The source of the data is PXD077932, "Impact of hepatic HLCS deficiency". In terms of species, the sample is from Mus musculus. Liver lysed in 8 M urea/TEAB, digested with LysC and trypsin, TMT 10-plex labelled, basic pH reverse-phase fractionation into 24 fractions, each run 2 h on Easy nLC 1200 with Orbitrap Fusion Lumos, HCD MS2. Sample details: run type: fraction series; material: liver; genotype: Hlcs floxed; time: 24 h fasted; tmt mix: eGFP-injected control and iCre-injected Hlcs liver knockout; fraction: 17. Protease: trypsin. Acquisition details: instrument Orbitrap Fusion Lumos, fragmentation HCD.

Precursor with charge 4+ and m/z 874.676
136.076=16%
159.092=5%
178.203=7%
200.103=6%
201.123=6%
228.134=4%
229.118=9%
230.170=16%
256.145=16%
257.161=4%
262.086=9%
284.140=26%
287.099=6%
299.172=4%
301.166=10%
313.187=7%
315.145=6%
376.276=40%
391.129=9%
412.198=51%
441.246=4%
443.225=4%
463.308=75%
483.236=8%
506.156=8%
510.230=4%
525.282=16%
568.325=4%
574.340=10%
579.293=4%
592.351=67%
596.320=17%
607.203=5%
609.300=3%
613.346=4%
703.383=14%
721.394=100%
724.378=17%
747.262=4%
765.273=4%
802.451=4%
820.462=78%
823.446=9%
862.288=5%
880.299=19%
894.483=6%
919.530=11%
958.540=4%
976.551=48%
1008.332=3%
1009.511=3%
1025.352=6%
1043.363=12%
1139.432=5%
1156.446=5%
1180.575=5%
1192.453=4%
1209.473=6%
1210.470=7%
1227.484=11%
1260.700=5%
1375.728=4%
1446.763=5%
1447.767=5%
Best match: M(ox)NEDTGTDYLAPWQLAQVADGGGIGVVEESK(tmt) [high, 99%]
Chemical formula: C148[13C]4H236N37[15N]O54S | Matched intensity: 91% | Cleavages seen: 19 of 30 | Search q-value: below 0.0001 | Protein match: Prostaglandin reductase 2 (Ptgr2, Q8VDQ1) | Protein positions: 56-86 | Neutral mass: 3494.675 Da | Order not fixed by the main ion series: M1-N2, G6-T7, P12-V18, G21-I24
Identified fragments:
| m/z | ion |
|---|---|
| 721.394 | y4 |
| 820.462 | y5 |
| 463.308 | y2 |
| 592.351 | y3 |
| 412.198 | PWQ internal |
| 976.551 | y7 |
| 376.276 | y1 |
| 284.140 | PW internal |
| 880.299 | b8 |
| 724.378 | PWQLAQ internal |
| 596.320 | PWQLA internal |
| 230.170 | intact tag |
| 136.076 | immonium Y |
| 525.282 | PWQL internal |
| 256.145 | PW-CO internal |
| 703.383 | y4-H2O |
| 1043.363 | b9 |
| 919.530 | y6 |
| 1227.484 | b11 |
| 574.340 | y3-H2O |
| 229.118 | VE internal |
| 391.129 | b3 |
| 262.086 | b2 |
| 506.156 | b4 |
| 483.236 | APWQ internal |
| 313.187 | QLA internal |
| 1210.470 | b11-H2O 13C |
| 1025.352 | b9-H2O |
| 1209.473 | b11-H2O |
| 201.123 | VE-CO internal |
| 200.103 | AQ internal |
| 287.099 | DGGG internal |
| 315.145 | WQ internal |
| 1260.700 | y11 |
| 607.203 | b5 |
| 862.288 | b8-H2O |
| 1156.446 | b10 |
| 1447.767 | y13 13C |
| 159.092 | immonium W |
| 1446.763 | y13 |
| 802.451 | y5-H2O |
| 1375.728 | y12 |
| 958.540 | y7-H2O |
| 441.246 | QLAQ internal |
| 299.172 | AQV internal |
| 765.273 | b7 |
| 747.262 | b7-H2O |
| 228.134 | QV internal |